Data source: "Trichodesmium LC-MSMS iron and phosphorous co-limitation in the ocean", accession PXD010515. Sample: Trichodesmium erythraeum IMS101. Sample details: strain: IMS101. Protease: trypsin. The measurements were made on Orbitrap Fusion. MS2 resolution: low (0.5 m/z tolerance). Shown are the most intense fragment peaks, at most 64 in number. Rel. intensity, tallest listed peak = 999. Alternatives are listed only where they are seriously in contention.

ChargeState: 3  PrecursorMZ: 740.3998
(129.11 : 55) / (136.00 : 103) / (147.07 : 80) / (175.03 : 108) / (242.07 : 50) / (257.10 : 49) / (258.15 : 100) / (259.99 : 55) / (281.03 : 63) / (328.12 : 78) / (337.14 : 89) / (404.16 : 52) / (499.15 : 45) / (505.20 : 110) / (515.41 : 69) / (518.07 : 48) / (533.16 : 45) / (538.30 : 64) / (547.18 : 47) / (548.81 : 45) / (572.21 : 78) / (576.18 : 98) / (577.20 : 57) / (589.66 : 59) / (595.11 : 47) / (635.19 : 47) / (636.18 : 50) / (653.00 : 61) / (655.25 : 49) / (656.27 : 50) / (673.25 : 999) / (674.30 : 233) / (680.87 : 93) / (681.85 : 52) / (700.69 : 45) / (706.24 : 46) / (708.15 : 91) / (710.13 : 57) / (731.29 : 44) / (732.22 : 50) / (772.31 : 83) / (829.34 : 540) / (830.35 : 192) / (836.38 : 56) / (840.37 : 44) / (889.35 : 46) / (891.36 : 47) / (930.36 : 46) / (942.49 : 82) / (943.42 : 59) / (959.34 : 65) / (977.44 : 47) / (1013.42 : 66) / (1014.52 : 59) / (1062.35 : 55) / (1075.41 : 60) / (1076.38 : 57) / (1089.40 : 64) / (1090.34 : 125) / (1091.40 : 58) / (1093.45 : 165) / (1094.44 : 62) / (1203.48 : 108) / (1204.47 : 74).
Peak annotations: 175.03 [y(1)] | 404.16 [y(4)] | 505.20 [y(5)] | 576.18 [y(6)] | 673.25 [y(7)] | 337.14 [y(7)++] | 772.31 [y(8)] | 942.49 [y(10)] | 1013.42 [y(11)] | 572.21 [b(5)] | 930.36 [b(8)] | 1093.45 [b(9)] | 547.18 [b(9)++] | 655.25 [y(7)-H2O] | 656.27 [y(7)-NH3] | 1075.41 [b(9)-H2O] | 147.07 [a(1)] | 259.99 [a(2)] | 829.34 [y(9) or b(7)] | 136.00 [imm Y] | 674.30 [y(7) isotope] | 943.42 [y(10) isotope] | 1094.44 [b(9) isotope]
Interpretation: C(pam)LNGLKETYIALGVPATSAAR
Certainty: 65%